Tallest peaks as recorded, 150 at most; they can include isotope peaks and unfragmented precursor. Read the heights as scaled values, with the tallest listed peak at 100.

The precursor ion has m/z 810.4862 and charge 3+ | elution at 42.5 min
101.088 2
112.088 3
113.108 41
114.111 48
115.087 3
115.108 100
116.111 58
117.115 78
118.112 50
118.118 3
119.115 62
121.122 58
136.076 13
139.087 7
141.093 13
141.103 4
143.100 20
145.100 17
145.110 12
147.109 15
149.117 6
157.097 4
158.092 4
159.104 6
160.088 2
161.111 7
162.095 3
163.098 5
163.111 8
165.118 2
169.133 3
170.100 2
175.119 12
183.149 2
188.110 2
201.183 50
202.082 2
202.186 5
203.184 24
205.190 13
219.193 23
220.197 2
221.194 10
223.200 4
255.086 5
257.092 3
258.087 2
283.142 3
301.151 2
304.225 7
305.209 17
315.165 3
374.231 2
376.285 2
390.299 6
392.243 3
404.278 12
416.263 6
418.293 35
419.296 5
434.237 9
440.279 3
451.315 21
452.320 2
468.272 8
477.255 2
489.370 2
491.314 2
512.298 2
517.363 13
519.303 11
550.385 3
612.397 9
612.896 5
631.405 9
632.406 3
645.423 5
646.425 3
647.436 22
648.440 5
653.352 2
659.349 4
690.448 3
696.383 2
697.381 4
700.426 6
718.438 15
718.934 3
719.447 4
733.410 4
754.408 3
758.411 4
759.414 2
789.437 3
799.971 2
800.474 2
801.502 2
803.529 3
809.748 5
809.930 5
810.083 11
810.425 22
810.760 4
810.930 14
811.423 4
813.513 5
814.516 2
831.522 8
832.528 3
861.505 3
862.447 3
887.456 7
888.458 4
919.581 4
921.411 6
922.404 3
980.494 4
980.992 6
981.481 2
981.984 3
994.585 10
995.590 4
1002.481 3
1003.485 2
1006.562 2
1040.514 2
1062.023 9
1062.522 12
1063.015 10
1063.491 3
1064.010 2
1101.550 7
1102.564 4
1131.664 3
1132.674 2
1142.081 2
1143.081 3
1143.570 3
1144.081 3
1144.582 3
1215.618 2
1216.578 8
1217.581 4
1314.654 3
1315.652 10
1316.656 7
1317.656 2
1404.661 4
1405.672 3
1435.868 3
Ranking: {"[iTRAQ8plex]-LVNSLYPDGSK[iTRAQ8plex]PVK[iTRAQ8plex]": "near certain, 99%"}
Elemental formula: C90[13C]21H185N26[15N]3O30; Theoretical neutral mass: 2428.4458 Da; Explained intensity: 53%; Bonds covered: 10 of 13; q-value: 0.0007; Source protein: Transgelin (TAGLN, Q01995); Residues the ladder does not order: P7-D8, G9-K11
Peak assignments: 115.108 = reporter | 117.115 = reporter | 119.115 = reporter | 116.111 = reporter | 121.122 = reporter | 118.112 = reporter | 114.111 = reporter | 113.108 = reporter | 418.293 = b1 | 647.436 = y3 | 451.315 = y1 | 305.209 = tag ion | 718.438 = b4 | 136.076 = immonium Y | 517.363 = b2 | 994.585 = b6 | 631.405 = b3 | 612.397 = y6^2 | 831.522 = b5 | 390.299 = a1 | 700.426 = b4-18 | 648.440 = y3 isotope | 813.513 = b5-18 | 419.296 = b1 isotope | 612.896 = y6^2 isotope | 995.590 = b6 isotope | 719.447 = b4 isotope | 803.529 = a5 | 1435.868 = y8 | 550.385 = y2 | 118.118 = reporter | 315.165 = NSL internal | 832.528 = b5 isotope | 690.448 = a4 | 632.406 = b3 isotope | 789.437 = PDGSK[iTRAQ8plex] internal | 452.320 = y1 isotope | 489.370 = a2 | 799.971 = y9^2 | 301.151 = VNS internal | 814.516 = b5-18 isotope | 800.474 = y9^2 isotope
Looks chimeric with: [iTRAQ8plex]-VNVDEVGGEALGR [z=2] - 175.119 = y1 | 416.263 = y4 | 659.349 = y7 | 758.411 = y8 | 887.456 = y9 | 1002.481 = y10 | 1101.550 = y11

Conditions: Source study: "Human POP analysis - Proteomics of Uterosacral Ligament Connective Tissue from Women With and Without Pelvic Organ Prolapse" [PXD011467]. The origin of the sample is Homo sapiens. Sample conditions: material: uterosacral ligament connective tissue. Enzyme: trypsin. Mass spectrometer used: Q Exactive.